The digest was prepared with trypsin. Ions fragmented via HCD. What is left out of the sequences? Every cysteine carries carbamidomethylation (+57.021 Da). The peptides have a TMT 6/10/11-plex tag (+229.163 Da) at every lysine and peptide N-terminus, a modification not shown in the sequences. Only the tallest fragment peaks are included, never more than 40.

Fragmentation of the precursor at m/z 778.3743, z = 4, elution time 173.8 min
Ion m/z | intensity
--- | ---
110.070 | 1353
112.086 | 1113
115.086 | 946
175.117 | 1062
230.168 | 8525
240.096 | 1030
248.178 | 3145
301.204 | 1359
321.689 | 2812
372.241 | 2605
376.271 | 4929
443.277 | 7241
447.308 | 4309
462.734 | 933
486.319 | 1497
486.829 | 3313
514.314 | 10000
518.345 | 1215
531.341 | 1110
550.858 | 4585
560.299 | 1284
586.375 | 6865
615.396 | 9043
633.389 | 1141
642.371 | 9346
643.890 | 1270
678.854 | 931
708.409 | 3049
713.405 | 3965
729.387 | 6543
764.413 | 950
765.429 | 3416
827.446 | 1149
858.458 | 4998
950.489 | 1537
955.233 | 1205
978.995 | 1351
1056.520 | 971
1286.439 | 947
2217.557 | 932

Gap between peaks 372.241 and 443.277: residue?
Gap 71.036: alanine (A), residue mass 71.037.

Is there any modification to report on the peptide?
Yes, this peptide carries phosphorylation on S11.

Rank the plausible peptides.
AAAAQANNDGS[Phospho]DGENEDAGAKPAAK, 90%

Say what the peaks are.
376.27 (y1) | 447.31 (y2) | 518.35 (y3) | 615.40 (y4) | 486.83 (y5^2) | 550.86 (y7^2) | 586.38 (y8^2) | 643.89 (y9^2) | 708.41 (y10^2) | 765.43 (y11^2) | 858.46 (y13^2) | 301.20 (b1) | 372.24 (b2) | 443.28 (b3) | 514.31 (b4) | 642.37 (b5) | 713.41 (b6) | 827.45 (b7) | 1056.52 (b9) | 950.49 (y15-98^2) | 979.00 (y16-98^2) | 486.32 (a4) | 230.17 (whole tag)